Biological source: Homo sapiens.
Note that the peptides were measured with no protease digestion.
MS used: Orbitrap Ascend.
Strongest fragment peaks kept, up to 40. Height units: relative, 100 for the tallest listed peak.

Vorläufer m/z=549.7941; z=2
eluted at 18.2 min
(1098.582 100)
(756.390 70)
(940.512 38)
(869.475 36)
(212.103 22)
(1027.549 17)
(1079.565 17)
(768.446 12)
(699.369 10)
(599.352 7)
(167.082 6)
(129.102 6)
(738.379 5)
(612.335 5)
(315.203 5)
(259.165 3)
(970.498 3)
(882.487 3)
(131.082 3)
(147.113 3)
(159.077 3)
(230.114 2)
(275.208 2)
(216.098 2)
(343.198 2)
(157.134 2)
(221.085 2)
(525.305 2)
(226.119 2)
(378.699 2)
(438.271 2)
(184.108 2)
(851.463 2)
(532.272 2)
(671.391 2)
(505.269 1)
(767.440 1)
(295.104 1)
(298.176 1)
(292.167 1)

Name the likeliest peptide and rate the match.
ASALGSSSYKK
Conf.: 99%

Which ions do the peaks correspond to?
[(147.11, "y1+"), (275.21, "y2+"), (438.27, "y3+"), (525.31, "y4+"), (612.34, "y5+"), (699.37, "y6+"), (756.39, "y7+"), (378.70, "y7++"), (869.48, "y8+"), (940.51, "y9+"), (1027.55, "y10+"), (159.08, "b2+"), (230.11, "b3+"), (343.20, "b4+"), (129.10, "y1-H2O+"), (738.38, "y7-H2O+"), (851.46, "y8-H2O+"), (505.27, "y10-H2O++"), (212.10, "b3-H2O+"), (131.08, "a2+"), (315.20, "a4+"), (1098.58, "precursor+"), (292.17, "internal YK")]